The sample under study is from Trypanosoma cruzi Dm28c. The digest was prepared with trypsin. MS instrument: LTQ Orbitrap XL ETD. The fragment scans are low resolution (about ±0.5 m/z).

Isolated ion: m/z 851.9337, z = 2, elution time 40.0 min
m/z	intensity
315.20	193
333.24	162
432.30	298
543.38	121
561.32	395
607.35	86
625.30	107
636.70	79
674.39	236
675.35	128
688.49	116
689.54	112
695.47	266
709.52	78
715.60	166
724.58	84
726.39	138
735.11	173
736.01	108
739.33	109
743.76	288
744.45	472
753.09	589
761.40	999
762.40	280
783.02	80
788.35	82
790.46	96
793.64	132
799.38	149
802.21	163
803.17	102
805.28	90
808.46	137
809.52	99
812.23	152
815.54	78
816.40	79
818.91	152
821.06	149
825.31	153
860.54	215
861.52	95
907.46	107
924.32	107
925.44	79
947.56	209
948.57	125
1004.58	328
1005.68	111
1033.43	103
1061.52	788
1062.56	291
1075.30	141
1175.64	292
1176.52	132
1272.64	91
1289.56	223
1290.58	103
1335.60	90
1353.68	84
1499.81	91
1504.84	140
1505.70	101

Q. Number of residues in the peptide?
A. 18 residues.

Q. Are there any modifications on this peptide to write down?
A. No reportable modification.

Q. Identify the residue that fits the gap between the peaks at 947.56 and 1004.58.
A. Difference 57.02, in line with glycine (G) (residue mass 57.02).

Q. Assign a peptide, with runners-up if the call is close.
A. VVGGTNNGGSVSLEVEGK - secure, 99%

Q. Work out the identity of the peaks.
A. 315.20 y(3)-H2O | 333.24 y(3) | 432.30 y(4) | 561.32 y(5) | 625.30 b(7)-NH3 | 674.39 y(6) | 675.35 y(6) 13C | 724.58 y(15)(2+) | 739.33 b(9)-NH3 | 753.09 y(16)(2+) | 761.40 y(7) | 762.40 y(7) 13C | 815.54 a(10) | 860.54 y(8) | 861.52 y(8) 13C | 947.56 y(9) | 948.57 y(9) 13C | 1004.58 y(10) | 1005.68 y(10) 13C | 1061.52 y(11) | 1062.56 y(11) 13C | 1175.64 y(12) | 1176.52 y(12) 13C | 1272.64 y(13)-NH3 | 1289.56 y(13) | 1290.58 y(13) 13C | 1353.68 b(15)-NH3 | 1499.81 b(16) | 1504.84 y(16) | 1505.70 y(16) 13C

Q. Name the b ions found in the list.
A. b16.